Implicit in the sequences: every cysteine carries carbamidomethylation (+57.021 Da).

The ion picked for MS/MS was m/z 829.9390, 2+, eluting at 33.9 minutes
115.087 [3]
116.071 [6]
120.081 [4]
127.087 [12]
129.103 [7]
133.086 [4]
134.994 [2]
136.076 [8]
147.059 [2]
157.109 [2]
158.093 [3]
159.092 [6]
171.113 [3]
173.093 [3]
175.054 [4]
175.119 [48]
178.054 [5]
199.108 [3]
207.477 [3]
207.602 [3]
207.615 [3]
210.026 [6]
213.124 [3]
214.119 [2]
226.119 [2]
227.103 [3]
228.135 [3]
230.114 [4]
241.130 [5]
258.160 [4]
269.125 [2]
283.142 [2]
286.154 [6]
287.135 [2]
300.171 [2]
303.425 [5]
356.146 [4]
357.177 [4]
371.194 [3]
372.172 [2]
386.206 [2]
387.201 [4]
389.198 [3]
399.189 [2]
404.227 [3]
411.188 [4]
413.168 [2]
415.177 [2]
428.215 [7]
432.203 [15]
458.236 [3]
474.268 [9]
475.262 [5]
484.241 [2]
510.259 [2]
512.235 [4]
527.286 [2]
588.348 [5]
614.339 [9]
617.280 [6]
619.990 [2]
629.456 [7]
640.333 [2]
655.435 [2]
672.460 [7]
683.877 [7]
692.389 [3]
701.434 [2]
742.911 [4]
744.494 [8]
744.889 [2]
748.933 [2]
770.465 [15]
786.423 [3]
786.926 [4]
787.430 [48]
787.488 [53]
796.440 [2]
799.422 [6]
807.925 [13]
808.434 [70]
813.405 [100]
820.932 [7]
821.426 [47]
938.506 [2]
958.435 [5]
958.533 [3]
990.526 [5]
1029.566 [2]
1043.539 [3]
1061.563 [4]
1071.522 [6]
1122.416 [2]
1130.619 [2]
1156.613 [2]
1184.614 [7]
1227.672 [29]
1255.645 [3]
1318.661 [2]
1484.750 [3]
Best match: (+43.01)-MTRPTAEQIIATQR - 80%
Neutral mass: 1657.863 Da
Fragment annotation:
147.059 → a1+
157.109 → y1-H2O+
158.093 → y1-NH3+
175.054 → b1+
175.119 → y1+
286.154 → y2-NH3+
371.194 → EQI internal
387.201 → y3-NH3+
399.189 → PTAE internal
404.227 → y3+
415.177 → b3-NH3+
432.203 → b3+
458.236 → y4-NH3+
475.262 → y4+
512.235 → b4-NH3+
588.348 → y5+
614.339 → y11++
640.333 → PTAEQI internal
683.877 → y12-NH3++
692.389 → y12++
701.434 → y6+
742.911 → y13++
820.932 → precursor-H2O++
821.426 → precursor-NH3++
958.435 → b8+
958.533 → y8+
1029.566 → y9+
1043.539 → a9+
1071.522 → b9+
1130.619 → y10+
1156.613 → a10+
1184.614 → b10+
1227.672 → y11+
1255.645 → b11+
1484.750 → b13+

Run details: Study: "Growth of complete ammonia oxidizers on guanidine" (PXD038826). Source species: Candidatus Nitrospira inopinata. Protease for the digest: trypsin. MS instrument: Q Exactive HF | fragmentation: HCD.